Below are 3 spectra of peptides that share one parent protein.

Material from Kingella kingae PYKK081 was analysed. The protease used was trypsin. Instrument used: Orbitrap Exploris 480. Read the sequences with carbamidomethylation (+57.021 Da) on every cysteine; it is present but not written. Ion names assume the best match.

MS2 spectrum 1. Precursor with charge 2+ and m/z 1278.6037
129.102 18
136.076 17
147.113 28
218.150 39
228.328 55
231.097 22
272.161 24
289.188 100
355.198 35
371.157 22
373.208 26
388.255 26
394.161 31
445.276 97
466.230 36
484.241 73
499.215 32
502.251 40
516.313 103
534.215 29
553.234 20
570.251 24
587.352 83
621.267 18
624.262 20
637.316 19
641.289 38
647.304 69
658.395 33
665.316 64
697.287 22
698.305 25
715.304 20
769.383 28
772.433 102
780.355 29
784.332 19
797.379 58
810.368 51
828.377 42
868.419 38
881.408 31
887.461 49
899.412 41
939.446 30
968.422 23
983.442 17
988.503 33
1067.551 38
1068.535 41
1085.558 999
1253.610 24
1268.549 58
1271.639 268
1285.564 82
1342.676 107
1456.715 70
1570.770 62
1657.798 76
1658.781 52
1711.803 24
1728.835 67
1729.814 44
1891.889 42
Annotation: 147.113 -> y(1), 218.150 -> y(2), 289.188 -> y(3), 388.255 -> y(4), 445.276 -> y(5), 516.313 -> y(6), 587.352 -> y(7), 658.395 -> y(8), 772.433 -> y(9), 887.461 -> y(10), 988.503 -> y(11), 1085.558 -> y(12), 1271.639 -> y(13), 1342.676 -> y(14), 1456.715 -> y(15), 1570.770 -> y(16), 1657.798 -> y(17), 1728.835 -> y(18), 1891.889 -> y(19), 272.161 -> b(3), 373.208 -> b(4), 502.251 -> b(5), 665.316 -> b(6), 828.377 -> b(7), 899.412 -> b(8), 1285.564 -> b(12), 129.102 -> y(1)-H2O, 1067.551 -> y(12)-H2O, 1068.535 -> y(12)-NH3, 1711.803 -> y(18)-NH3, 355.198 -> b(4)-H2O, 484.241 -> b(5)-H2O, 647.304 -> b(6)-H2O, 810.368 -> b(7)-H2O, 881.408 -> b(8)-H2O, 1268.549 -> b(12)-NH3, 637.316 -> a(6), 231.097 -> internal-TE, 394.161 -> internal-TEY, 499.215 -> internal-PTDNA, 570.251 -> internal-PTDNAA, 136.076 -> imm Y
Possible identities:
- SALTEYYASNNAWPTDNAAAGVAAK [very strong]

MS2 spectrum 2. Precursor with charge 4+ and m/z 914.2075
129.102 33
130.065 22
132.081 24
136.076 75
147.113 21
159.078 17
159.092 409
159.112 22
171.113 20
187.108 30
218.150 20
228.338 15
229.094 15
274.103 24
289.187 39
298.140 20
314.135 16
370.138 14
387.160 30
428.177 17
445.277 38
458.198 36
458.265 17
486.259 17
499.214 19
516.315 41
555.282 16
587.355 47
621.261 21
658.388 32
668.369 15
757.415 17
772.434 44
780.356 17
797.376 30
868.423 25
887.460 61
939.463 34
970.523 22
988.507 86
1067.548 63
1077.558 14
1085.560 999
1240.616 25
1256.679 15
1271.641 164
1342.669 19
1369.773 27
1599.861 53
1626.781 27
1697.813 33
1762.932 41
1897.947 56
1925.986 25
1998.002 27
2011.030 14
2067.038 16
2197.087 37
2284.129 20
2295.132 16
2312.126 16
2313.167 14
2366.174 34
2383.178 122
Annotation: 147.113 -> y(1), 218.150 -> y(2), 289.187 -> y(3), 445.277 -> y(5), 516.315 -> y(6), 587.355 -> y(7), 658.388 -> y(8), 772.434 -> y(9), 887.460 -> y(10), 988.507 -> y(11), 1085.560 -> y(12), 1271.641 -> y(13), 1342.669 -> y(14), 187.108 -> b(2), 486.259 -> b(5), 757.415 -> b(8), 970.523 -> b(11), 1256.679 -> b(14), 1369.773 -> b(15), 1599.861 -> b(17), 1762.932 -> b(18), 1925.986 -> b(19), 2312.126 -> b(23), 2383.178 -> b(24), 129.102 -> y(1)-H2O, 1067.548 -> y(12)-H2O, 298.140 -> b(3)-H2O, 555.282 -> b(6)-H2O, 668.369 -> b(7)-H2O, 2067.038 -> b(21)-NH3, 2295.132 -> b(23)-NH3, 2366.174 -> b(24)-NH3, 159.112 -> a(2), 458.265 -> a(5), 159.078 -> internal-SA, 171.113 -> internal-GL, 229.094 -> internal-NN, 274.103 -> internal-SEG, 314.135 -> internal-PTD, 387.160 -> internal-ASNN, 428.177 -> internal-PTDN, 499.214 -> internal-PTDNA, 136.076 -> imm Y, 159.092 -> imm W
Possible identities:
- VSEGLSLAGGVKSALTEYYASNNAWPTDNAAAGVAAK [very strong]

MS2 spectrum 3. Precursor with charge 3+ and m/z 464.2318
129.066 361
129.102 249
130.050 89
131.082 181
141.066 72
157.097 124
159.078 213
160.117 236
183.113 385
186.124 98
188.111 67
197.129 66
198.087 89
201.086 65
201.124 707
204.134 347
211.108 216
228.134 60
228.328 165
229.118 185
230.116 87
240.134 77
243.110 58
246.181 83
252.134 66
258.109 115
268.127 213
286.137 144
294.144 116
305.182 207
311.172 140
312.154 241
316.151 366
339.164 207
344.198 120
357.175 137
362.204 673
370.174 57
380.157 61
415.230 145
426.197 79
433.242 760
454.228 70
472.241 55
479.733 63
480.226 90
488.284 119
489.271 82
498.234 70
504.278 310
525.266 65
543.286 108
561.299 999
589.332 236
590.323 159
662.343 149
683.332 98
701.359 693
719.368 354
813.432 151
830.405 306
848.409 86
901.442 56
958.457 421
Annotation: 204.134 -> y(2), 305.182 -> y(3), 362.204 -> y(4), 433.242 -> y(5), 504.278 -> y(6), 561.299 -> y(7), 662.343 -> y(8), 719.368 -> y(9), 848.409 -> y(10), 316.151 -> b(3), 472.241 -> b(5), 958.457 -> b(11), 129.102 -> y(1)-H2O, 186.124 -> y(2)-H2O, 415.230 -> y(5)-H2O, 701.359 -> y(9)-H2O, 901.442 -> y(11)-H2O, 479.733 -> y(12)-H2O++, 480.226 -> y(12)-NH3++, 454.228 -> b(5)-H2O, 525.266 -> b(6)-H2O, 129.066 -> internal-GA, 131.082 -> internal-GT-CO, 141.066 -> internal-GT-H2O, 157.097 -> internal-VG, 159.078 -> internal-GT, 201.086 -> internal-AE, 201.124 -> internal-VE-CO, 211.108 -> internal-VE-H2O, 228.134 -> internal-VGA, 229.118 -> internal-VE, 230.116 -> internal-TGA, 258.109 -> internal-GAE, 357.175 -> internal-EVGA
Possible identities:
- SVEVGAEGTGAAGTGK [very strong]

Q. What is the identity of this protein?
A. PilA1 (pilA1, B6SE73).

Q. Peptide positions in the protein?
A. VSEGLSLAGGVKSALTEYYASNNAWPTDNAAAGVAAK (40-76), SALTEYYASNNAWPTDNAAAGVAAK (52-76), SVEVGAEGTGAAGTGK (86-101).

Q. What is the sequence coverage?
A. In residues: 53 of 156, or 34%.